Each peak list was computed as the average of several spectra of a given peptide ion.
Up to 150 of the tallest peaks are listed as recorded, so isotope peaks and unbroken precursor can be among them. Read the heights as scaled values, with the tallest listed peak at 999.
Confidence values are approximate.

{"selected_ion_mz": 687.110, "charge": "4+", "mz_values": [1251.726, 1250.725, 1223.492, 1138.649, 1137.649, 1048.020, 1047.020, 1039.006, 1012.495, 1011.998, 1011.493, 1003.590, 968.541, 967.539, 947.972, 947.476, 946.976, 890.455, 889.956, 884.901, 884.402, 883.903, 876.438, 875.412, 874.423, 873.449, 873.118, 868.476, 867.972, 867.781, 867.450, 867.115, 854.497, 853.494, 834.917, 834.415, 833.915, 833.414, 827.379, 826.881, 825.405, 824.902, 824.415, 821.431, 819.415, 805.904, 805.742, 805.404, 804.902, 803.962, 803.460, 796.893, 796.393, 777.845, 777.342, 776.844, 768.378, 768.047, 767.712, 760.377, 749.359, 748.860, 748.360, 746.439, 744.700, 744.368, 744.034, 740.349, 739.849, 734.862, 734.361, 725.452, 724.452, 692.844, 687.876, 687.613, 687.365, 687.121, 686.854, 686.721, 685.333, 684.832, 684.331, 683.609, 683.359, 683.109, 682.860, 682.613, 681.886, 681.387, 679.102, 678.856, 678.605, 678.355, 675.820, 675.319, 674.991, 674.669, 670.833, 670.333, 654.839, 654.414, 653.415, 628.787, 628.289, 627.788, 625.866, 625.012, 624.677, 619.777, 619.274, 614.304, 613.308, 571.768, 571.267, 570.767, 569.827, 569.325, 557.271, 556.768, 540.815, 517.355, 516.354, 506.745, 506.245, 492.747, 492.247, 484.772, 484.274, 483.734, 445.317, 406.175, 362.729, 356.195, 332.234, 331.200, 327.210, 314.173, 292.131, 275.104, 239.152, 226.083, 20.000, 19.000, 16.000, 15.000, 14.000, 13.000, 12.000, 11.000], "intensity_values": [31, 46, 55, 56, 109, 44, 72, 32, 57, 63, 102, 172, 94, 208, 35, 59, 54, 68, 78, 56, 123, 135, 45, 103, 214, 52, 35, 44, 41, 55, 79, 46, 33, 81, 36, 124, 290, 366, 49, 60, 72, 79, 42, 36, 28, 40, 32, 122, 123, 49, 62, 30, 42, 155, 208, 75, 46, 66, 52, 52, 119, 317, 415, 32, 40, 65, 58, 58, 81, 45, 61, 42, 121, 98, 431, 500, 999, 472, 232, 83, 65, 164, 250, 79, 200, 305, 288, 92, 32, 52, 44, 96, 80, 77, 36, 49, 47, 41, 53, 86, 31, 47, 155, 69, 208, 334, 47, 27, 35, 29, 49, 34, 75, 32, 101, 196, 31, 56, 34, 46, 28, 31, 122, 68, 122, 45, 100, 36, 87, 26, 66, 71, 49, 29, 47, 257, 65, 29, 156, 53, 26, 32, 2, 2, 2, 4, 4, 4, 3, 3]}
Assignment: VRNNEFNHENLQLGINEAHALGKK
How sure: 99%
Competing matches: -
Modifications: none | Molecular formula: C118H189N39O37 | Monoisotopic mass: 2744.4107 Da | Intensity explained: 71% | Order not shown by the fragments: V1-E5
Fragment matches: b2-17 at 239.152; y6^2+ at 327.210; y3 at 332.234; internal NLQ at 356.195; y7^2+ at 362.729; y4 at 445.317; b8^2+ at 506.245; b8^2+ iso1 at 506.745; y5 at 516.354; y5 iso1 at 517.355; y10^2+ at 540.815; y11^2+ at 569.325; y11^2+ iso1 at 569.827; b9^2+ at 570.767; b9^2+ iso1 at 571.267; b9^2+ iso2 at 571.768; b5 at 613.308; b5 iso1 at 614.304; b10-17^2+ at 619.274; b10-17^2+ iso1 at 619.777; y17^3+ at 624.677; y17^3+ iso1 at 625.012; y12^2+ at 625.866; b10^2+ at 627.788; b10^2+ iso1 at 628.289; b10^2+ iso2 at 628.787; y6 at 653.415; y6 iso1 at 654.414; b17^3+ at 674.669; y13-17^2+ at 681.387; y13-17^2+ iso1 at 681.886; p-18^4+ at 682.613; p-17^4+ at 682.860; p-17^4+ iso1 at 683.109; p-17^4+ iso2 at 683.359; p-17^4+ iso3 at 683.609; b11^2+ at 684.331; b11^2+ iso1 at 684.832; b11^2+ iso2 at 685.333; p^4+ at 687.121; p^4+ iso1 at 687.365; p^4+ iso2 at 687.613; y7 at 724.452; y7 iso1 at 725.452; b12-17^2+ at 739.849; b12-17^2+ iso1 at 740.349; b19^3+ at 744.034; b19^3+ iso1 at 744.368; b19^3+ iso2 at 744.700; y14^2+ at 746.439; b12^2+ at 748.360; b12^2+ iso1 at 748.860; b12^2+ iso2 at 749.359; b6 at 760.377; b20^3+ at 767.712; b20^3+ iso1 at 768.047; b20^3+ iso2 at 768.378; b13-17^2+ at 796.393; b13-17^2+ iso1 at 796.893; y15^2+ at 803.460; y15^2+ iso1 at 803.962; b13^2+ at 804.902; b13^2+ iso1 at 805.404; b13^2+ iso2 at 805.904; b22^3+ at 824.415; b14-17^2+ at 824.902; b14-17^2+ iso1 at 825.405; b14^2+ at 833.414; b14^2+ iso1 at 833.915; b14^2+ iso2 at 834.415; b14^2+ iso3 at 834.917; y8 at 853.494; y8 iso1 at 854.497; b23^3+ at 867.115; b23^3+ iso1 at 867.450; b23^3+ iso2 at 867.781; b7 at 874.423; b7 iso1 at 875.412; b15^2+ at 889.956; b15^2+ iso1 at 890.455; b16^2+ at 946.976; b16^2+ iso1 at 947.476; b16^2+ iso2 at 947.972; y9 at 967.539; y9 iso1 at 968.541; b18^2+ at 1047.020; y11 at 1137.649; y11 iso1 at 1138.649; y12 at 1250.725; y12 iso1 at 1251.726

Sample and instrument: Sample source (organism): Escherichia coli. The fragments were produced by HCD.